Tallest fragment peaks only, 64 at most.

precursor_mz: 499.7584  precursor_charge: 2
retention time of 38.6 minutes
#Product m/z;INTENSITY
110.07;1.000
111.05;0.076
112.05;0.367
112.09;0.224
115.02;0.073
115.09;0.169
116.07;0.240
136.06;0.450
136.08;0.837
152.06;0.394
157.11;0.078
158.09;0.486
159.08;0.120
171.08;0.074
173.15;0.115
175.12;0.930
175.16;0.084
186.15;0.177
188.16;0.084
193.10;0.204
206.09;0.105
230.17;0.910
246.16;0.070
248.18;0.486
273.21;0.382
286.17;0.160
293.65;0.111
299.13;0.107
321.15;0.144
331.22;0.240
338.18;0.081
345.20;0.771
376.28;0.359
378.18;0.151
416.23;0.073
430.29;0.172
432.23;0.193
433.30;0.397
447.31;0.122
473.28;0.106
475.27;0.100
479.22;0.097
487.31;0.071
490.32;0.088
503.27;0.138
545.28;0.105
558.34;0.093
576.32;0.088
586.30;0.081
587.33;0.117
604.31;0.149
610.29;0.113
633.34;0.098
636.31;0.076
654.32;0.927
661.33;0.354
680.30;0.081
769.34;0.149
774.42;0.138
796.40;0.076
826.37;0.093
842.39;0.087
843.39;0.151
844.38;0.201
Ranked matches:
#1 [+229.1629]-N[+0.9840]SATGYR: high, 99%
PTMs: a TMT 6/10/11-plex tag on the N-terminus and deamidation on N1
Formula: C39[13C]4H68N11[15N]O15
Explained intensity: 46%
Bonds covered: 6 of 6
Order not shown by the fragments: none
Identified fragments: R-NH3 immonium = 112.09 | Y immonium = 136.08 | y1-H2O = 157.11 | y1-NH3 = 158.09 | y1 = 175.12 | whole tag = 230.17 | y2-NH3 = 321.15 | y2 = 338.18 | b1 = 345.20 | y3-NH3 = 378.18 | b2 = 432.23 | a3 = 475.27 | y4-NH3 = 479.22 | b3 = 503.27 | a4 = 576.32 | b4-H2O = 586.30 | b4 = 604.31 | a5 = 633.34 | y6-H2O = 636.31 | y6 = 654.32 | b5 = 661.33

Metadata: Organism(s): Homo sapiens. The sample: strain: HuCCT1; material: biliary tract cancer cells; extract: whole proteome. Proteins were digested with trypsin. Source instrument: Q Exactive.